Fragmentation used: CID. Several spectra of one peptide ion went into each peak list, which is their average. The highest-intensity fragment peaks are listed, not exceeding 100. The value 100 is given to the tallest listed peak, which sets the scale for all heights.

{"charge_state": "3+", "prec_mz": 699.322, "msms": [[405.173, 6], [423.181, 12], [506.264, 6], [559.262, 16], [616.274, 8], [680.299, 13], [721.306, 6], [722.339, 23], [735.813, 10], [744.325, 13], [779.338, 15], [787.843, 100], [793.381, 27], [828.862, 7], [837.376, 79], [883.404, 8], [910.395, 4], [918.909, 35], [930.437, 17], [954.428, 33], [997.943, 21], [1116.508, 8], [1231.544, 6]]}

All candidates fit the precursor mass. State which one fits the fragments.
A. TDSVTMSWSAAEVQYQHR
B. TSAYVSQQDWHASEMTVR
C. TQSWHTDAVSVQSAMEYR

B

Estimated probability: 0.99
Ions assigned: 405.173 b4-H2O; 423.181 b4; 506.264 y4; 616.274 y10(2+); 680.299 y11(2+); 722.339 y6; 735.813 y12-NH3(2+); 744.325 y12(2+); 779.338 y13-NH3(2+); 787.843 y13(2+); 793.381 y7; 828.862 y14-NH3(2+); 837.376 y14(2+); 910.395 y15-NH3(2+); 918.909 y15(2+); 930.437 y8; 954.428 y16(2+); 997.943 y17(2+); 1116.508 y9; 1231.544 y10